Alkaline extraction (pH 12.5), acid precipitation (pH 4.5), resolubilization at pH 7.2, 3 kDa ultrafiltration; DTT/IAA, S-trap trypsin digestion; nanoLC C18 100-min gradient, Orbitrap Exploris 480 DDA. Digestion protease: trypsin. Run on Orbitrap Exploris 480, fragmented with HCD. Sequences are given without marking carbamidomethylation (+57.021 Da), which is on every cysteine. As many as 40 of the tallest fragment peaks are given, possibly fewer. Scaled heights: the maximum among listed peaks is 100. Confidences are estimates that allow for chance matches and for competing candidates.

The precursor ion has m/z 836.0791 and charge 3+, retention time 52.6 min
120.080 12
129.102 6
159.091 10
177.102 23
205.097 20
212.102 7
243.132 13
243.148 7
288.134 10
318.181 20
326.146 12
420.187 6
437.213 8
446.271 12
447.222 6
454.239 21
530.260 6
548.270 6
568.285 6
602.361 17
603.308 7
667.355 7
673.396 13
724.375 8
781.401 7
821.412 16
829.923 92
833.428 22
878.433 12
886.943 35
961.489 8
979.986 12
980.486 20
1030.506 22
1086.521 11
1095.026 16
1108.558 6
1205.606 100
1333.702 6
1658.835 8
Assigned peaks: 446.271 (y4), 602.361 (y6 +GV), 673.396 (y7 +A), 833.428 (y8 +C), 961.489 (y9 +Q), 1108.558 (y10 +F), 1205.606 (y11 +P), 603.308 (y11^2+), 1333.702 (y12 +K), 667.355 (y12^2+), 724.375 (y13^2+ +N), 781.401 (y14^2+ +N), 1658.835 (y15 +P), 829.923 (y15^2+), 886.943 (y16^2+ +N), 979.986 (y17^2+ +W), 1030.506 (y18^2+ +T), 1095.026 (y19^2+ +E), 205.097 (b2 +GF), 318.181 (b3 +I), 447.222 (b4 +E), 548.270 (b5 +T), 821.412 (y15-NH3^2+), 878.433 (y16-NH3^2+), 1086.521 (y19-NH3^2+), 530.260 (b5-H2O), 177.102 (a2), 212.102 (NP internal), 243.132 (IE internal), 288.134 (TW internal), 326.146 (NPN internal), 454.239 (PNNK internal), 120.080 (imm. F), 159.091 (imm. W), 980.486 (y17^2+ isotope)
Leading candidate: GFIETWNPNNKPFQCAGVALSR - near certain, 99%
Modified residues: only the fixed ones
Calculated mass: 2505.2223 Da
Mass error: -2.7 ppm
Intensity explained: 95%
Bond coverage: 16 of 21
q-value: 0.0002
Observed mass: 2505.215 Da
Termini: one end was not made by the enzyme
Order not fixed by the main ion series: G1-F2, G17-V18, A19-R22